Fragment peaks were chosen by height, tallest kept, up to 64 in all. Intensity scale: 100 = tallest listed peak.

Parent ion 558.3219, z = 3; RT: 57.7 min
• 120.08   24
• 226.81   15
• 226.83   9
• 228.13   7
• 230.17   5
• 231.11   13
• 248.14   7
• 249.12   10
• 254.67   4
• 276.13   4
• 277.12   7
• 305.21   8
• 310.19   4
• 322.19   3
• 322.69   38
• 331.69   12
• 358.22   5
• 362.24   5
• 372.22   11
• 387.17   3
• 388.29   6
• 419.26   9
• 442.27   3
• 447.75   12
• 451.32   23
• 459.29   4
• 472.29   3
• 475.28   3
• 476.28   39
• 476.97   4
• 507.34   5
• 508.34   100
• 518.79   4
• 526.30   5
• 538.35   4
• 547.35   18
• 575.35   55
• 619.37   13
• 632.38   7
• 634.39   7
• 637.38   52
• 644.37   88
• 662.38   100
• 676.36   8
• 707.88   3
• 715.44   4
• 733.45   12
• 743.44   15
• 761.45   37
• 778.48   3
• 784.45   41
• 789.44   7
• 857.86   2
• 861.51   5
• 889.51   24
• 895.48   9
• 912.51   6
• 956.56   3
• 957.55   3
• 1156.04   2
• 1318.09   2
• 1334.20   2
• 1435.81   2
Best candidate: (+304.21)-GGGVSVQFEGK(+304.21), 99%
PTMs: a TMTpro tag on the N-terminus and a TMTpro tag on K11; Chemical formula: C62[13C]14H123N15[15N]4O22; Calculated mass: 1671.9441 Da; Mass error: -0.1 ppm; Cleavages seen: 10 of 10; From protein: Transcription elongation factor GreA/GreB C-terminal domain-containing protein (Bd3631, Q6MHB9); Position in protein: 108-118; Species: Bdellovibrio bacteriovorus
Peak annotations:
mz,ion
120.08,immonium F
228.13,int. VQ
248.14,int. QF-CO
249.12,int. FE-CO
254.67,y2++
276.13,int. QF
277.12,int. FE
305.21,whole tag
310.19,y3-H2O++
362.24,b1
419.26,b2
447.75,y5-H2O++
451.32,y1
476.28,b3
508.34,y2
547.35,a4
575.35,b4
619.37,y3-H2O
634.39,a5
637.38,y3
644.37,b5-H2O
662.38,b5
733.45,a6
743.44,b6-H2O
761.45,b6
784.45,y4
861.51,a7
889.51,b7
895.48,y5-NH3
912.51,y5

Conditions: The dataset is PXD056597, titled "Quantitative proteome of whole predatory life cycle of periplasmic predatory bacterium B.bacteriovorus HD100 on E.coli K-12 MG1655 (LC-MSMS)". The analysed material came from Bdellovibrio bacteriovorus HD100. The sample: strain: HD100 and K-12 MG1655; material: cell pellet; genotype: wild type; medium: Ca/HEPES buffer. The peptides come from proteins digested with trypsin. Spectra from Orbitrap Fusion Lumos.